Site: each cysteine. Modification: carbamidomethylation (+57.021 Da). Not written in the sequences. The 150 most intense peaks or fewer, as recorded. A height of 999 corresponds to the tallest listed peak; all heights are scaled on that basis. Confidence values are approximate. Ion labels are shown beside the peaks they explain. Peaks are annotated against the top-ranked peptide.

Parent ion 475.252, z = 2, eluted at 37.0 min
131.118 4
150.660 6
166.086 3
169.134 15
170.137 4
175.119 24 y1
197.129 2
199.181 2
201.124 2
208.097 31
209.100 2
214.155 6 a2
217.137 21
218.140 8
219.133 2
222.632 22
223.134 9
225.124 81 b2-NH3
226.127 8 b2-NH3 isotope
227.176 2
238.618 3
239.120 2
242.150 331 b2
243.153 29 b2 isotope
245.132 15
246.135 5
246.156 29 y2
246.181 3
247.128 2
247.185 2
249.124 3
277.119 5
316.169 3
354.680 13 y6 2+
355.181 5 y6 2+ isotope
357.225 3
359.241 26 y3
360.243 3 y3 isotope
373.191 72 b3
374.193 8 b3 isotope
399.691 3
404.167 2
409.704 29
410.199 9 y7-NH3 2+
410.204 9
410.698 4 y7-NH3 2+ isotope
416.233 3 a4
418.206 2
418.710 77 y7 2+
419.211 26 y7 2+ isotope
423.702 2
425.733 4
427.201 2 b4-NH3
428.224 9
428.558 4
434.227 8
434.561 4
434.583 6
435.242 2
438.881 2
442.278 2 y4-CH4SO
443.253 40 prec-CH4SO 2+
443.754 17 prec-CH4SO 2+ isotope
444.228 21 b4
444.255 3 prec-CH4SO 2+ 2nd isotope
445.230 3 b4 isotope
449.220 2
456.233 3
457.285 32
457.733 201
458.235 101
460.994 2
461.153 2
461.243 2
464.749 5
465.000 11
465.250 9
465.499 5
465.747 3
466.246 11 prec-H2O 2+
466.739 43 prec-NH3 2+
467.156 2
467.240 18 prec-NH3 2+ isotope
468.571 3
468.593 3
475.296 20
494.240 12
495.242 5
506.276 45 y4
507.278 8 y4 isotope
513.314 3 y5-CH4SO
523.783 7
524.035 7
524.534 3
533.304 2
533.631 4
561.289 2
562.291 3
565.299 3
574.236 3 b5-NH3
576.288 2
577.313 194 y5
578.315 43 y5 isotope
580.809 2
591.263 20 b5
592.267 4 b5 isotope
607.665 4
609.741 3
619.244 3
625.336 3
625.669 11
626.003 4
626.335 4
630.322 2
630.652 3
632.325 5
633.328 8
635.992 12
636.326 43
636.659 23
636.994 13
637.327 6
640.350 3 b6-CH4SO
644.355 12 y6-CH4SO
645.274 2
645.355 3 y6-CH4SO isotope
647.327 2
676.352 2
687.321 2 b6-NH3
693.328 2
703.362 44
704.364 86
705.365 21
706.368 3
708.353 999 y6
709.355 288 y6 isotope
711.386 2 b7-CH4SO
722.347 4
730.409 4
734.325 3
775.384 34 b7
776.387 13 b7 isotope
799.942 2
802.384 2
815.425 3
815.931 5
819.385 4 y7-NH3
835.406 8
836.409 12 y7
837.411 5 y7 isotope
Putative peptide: LQMAM[Oxidation]IAR (0.99)
Modifications: oxidation on M5 | Calculated mass: 948.4885 Da | Backbone bonds with an ion: 7 of 7 | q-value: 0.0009 | Observed mass: 948.489 Da

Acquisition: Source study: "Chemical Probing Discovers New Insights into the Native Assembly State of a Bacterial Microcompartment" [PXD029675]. This one is from Salmonella enterica subsp. enterica serovar Typhimurium str. LT2. Recorded for this sample: strain: LT2; treatment: DSSO cross-linker. The digest was prepared with trypsin. Measured on Orbitrap Fusion Lumos (CID).